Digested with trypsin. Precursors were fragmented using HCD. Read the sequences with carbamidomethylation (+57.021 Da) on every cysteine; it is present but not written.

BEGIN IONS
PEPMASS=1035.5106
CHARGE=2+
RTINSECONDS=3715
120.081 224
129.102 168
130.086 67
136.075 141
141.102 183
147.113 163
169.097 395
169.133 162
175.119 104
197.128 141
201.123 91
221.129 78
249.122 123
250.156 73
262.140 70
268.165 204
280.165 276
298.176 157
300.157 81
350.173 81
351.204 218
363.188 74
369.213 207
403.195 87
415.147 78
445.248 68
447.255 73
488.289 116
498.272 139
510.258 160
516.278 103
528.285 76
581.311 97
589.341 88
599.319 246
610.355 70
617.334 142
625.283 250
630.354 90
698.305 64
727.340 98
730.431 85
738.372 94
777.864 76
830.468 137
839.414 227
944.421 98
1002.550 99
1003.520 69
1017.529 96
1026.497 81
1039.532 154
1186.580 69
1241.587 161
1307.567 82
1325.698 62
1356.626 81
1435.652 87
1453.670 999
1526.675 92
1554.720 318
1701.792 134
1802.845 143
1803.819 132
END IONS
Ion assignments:
  120.08 immonium F
  129.10 y1-18
  130.09 y1-17
  141.10 a2
  147.11 y1
  169.10 b2
  169.13 PV-28 internal
  197.13 PV internal
  201.12 VT internal
  221.13 TF-28 internal
  249.12 TF internal
  250.16 b3-18
  262.14 y2
  268.17 b3
  280.17 PVT-18 internal
  298.18 PVT internal
  350.17 TFT internal
  351.20 b4-18
  363.19 y3
  369.21 b4
  415.15 PDSD internal
  445.25 PVTF internal
  488.29 a5
  498.27 b5-18
  510.26 y4
  516.28 b5
  599.32 b6-18
  617.33 b6
  625.28 y5
  727.34 y13(2+)
  738.37 y6
  777.86 y14(2+)
  839.41 y7
  1026.50 prec-18(2+)
  1039.53 y9
  1241.59 y11
  1356.63 y12
  1435.65 y13-18
  1453.67 y13
  1554.72 y14
  1701.79 y15
  1802.85 y16
Candidate: APVTFTPDSDSITIDFTDK (90%)
Modifications: none
Chemical formula: C92H140N20O34
Theoretical neutral mass: 2068.9841 Da
Precursor mass error: +10.9 ppm
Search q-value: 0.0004
Observed mass: 2069.007 Da